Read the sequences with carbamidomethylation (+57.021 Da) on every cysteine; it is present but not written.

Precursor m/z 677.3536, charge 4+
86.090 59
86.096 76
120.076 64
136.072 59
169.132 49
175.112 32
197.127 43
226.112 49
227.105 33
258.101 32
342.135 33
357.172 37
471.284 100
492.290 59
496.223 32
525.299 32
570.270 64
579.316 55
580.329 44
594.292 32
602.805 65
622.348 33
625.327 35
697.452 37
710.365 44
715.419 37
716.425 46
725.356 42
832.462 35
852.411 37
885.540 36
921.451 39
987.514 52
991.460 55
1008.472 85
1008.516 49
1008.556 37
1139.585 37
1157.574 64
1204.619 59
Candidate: SSTVLHTFNSTILTPVSNNNSGFLR (90%)
Modifications: none
Intensity explained: 30%
Protein: Lysine-specific demethylase 3A (KDM3A, Q9Y4C1)
Location: 862-886
Taxon: Homo sapiens
Residues whose order the peaks leave open: S1-H6, T7-T14, P15-V16, G22-R25
Assigned peaks: y4 492.290 | y5 579.316 | y8 921.451 | y9 1008.472 | y11^2 602.805 | b6 625.327 | y9-NH3 991.460 | y9-NH3^2 496.223 | y11-NH3^2 594.292 | b4-H2O 357.172 | immonium L/I 86.096

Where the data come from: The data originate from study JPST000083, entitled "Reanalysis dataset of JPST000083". Organism of origin: Homo sapiens. Sample conditions: strain: 414C2 induced pluripotent stem cell line; material: cells. Digest: trypsin. Instrument: TripleTOF 5600.